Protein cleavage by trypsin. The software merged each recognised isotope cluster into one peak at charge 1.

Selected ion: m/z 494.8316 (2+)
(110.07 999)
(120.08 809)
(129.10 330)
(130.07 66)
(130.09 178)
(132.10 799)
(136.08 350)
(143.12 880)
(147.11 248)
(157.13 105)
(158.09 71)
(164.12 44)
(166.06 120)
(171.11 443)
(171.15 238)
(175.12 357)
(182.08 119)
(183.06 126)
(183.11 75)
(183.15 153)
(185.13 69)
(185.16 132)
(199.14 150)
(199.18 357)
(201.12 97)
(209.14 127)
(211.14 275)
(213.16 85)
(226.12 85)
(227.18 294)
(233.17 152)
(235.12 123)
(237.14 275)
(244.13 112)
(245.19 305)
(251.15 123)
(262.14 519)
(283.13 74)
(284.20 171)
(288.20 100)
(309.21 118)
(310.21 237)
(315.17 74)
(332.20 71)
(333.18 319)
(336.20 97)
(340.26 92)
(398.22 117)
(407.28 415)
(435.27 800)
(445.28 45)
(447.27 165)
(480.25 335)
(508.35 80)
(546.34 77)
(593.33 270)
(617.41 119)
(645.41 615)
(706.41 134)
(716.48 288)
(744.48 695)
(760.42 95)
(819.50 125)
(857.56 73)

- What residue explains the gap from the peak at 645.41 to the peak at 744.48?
  The distance between the peaks is 99.07, which fits the residue mass of valine (V), 99.07.

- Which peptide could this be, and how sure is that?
  VVVHPLVLL
Certainty: 0.98

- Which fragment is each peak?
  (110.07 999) immonium H
(120.08 809) unassigned
(129.10 330) unassigned
(130.07 66) unassigned
(130.09 178) unassigned
(132.10 799) y1
(136.08 350) unassigned
(143.12 880) unassigned
(147.11 248) unassigned
(157.13 105) unassigned
(158.09 71) unassigned
(164.12 44) unassigned
(166.06 120) unassigned
(171.11 443) unassigned
(171.15 238) a2
(175.12 357) unassigned
(182.08 119) unassigned
(183.06 126) unassigned
(183.11 75) unassigned
(183.15 153) unassigned
(185.13 69) unassigned
(185.16 132) unassigned
(199.14 150) b2
(199.18 357) unassigned
(201.12 97) unassigned
(209.14 127) unassigned
(211.14 275) unassigned
(213.16 85) unassigned
(226.12 85) unassigned
(227.18 294) y2-H2O
(233.17 152) unassigned
(235.12 123) unassigned
(237.14 275) unassigned
(244.13 112) unassigned
(245.19 305) y2
(251.15 123) unassigned
(262.14 519) unassigned
(283.13 74) unassigned
(284.20 171) unassigned
(288.20 100) unassigned
(309.21 118) unassigned
(310.21 237) internal-PLV
(315.17 74) unassigned
(332.20 71) unassigned
(333.18 319) unassigned
(336.20 97) internal-VVH
(340.26 92) unassigned
(398.22 117) unassigned
(407.28 415) a4
(435.27 800) b4
(445.28 45) unassigned
(447.27 165) internal-VHPL
(480.25 335) unassigned
(508.35 80) unassigned
(546.34 77) unassigned
(593.33 270) unassigned
(617.41 119) a6
(645.41 615) b6
(706.41 134) unassigned
(716.48 288) a7
(744.48 695) b7
(760.42 95) unassigned
(819.50 125) unassigned
(857.56 73) b8

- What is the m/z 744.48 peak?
  What appears at m/z 744.48 is b7, namely the first 7 residues (VVVHPLV), charge 1+.

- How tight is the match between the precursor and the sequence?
  Theoretical m/z = 494.8313, thus error = +0.6 ppm.